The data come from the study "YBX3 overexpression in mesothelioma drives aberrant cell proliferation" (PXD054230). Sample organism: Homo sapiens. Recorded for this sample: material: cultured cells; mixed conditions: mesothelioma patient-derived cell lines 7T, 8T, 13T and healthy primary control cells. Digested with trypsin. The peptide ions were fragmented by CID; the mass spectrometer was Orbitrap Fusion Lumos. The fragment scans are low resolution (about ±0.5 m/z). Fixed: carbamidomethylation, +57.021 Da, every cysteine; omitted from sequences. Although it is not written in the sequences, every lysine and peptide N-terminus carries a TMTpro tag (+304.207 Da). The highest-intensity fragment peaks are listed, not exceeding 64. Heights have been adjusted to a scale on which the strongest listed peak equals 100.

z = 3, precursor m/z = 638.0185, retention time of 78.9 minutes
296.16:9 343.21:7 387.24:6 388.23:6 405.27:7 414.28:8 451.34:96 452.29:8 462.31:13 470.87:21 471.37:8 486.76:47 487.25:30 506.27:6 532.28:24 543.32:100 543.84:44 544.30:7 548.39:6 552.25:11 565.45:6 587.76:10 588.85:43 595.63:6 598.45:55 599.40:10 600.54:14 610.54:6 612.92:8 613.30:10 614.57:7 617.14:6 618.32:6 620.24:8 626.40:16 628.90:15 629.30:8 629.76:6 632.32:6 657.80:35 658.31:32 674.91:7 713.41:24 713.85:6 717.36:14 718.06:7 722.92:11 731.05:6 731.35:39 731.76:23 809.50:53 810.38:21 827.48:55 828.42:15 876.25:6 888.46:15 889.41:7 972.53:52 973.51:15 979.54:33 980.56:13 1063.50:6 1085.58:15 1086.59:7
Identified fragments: 451.34 y1, 598.45 y2, 713.41 y3, 827.48 y4, 414.28 y4^2+, 470.87 y5^2+, 552.25 y6^2+, 587.76 y7^2+, 809.50 b5, 972.53 b6, 486.76 b6^2+, 1085.58 b7, 543.32 b7^2+, 600.54 b8^2+, 657.80 b9^2+, 731.35 b10^2+, 452.29 y1 iso1, 599.40 y2 iso1, 810.38 b5 iso1, 828.42 y4 iso1, 973.51 b6 iso1
Best candidate: VNYGAYINDFK
Match probability: 99%
Not ruled out: none
Mods: only the fixed ones; Theoretical neutral mass: 1911.0387 Da; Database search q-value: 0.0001; Source protein: Beta-galactosidase (GLB1, P16278); Position in protein: 483-493; Taxon: Homo sapiens; Precursor neutral mass: 1911.034 Da; Order not shown by the fragments: V1-G4